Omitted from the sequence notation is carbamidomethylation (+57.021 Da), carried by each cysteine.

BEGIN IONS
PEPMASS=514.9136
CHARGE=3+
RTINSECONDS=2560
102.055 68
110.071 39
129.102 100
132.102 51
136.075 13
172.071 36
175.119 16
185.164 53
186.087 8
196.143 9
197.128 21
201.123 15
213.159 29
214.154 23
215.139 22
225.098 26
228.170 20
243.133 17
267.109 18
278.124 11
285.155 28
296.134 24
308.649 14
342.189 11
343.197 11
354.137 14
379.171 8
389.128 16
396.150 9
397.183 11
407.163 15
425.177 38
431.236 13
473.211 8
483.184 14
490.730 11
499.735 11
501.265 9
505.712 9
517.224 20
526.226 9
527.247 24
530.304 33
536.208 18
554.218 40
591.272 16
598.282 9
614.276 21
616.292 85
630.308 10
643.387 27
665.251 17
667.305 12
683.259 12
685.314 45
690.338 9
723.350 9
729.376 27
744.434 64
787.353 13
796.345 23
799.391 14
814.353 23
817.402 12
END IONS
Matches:
- VKDSADLEASHEEL: secure
Modifications: none | Chemical formula: C64H103N17O27 | Calculated mass: 1541.7209 Da | Error: -1.3 ppm | Organism: Marchantia polymorpha
Ions assigned:
imm(E): 102.055
imm(H): 110.071
y1: 132.102
b2: 228.170
y2-H2O: 243.133
int ASH-H2O: 278.124
int ASH: 296.134
b6 2+: 308.649
b3: 343.197
int SHE: 354.137
int DSAD: 389.128
int HEE: 396.150
int EASH: 425.177
int SHEE: 483.184
b5: 501.265
y4: 527.247
b6-H2O: 598.282
y5: 614.276
b6: 616.292
y6-H2O: 667.305
y6: 685.314
b7: 729.376
y7-H2O: 796.345
y7: 814.353

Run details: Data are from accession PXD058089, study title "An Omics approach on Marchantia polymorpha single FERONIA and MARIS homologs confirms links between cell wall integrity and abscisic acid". Taxonomy: Marchantia polymorpha. Proteolysis: trypsin. Spectra were acquired by HCD fragmentation; the instrument was Q Exactive Plus.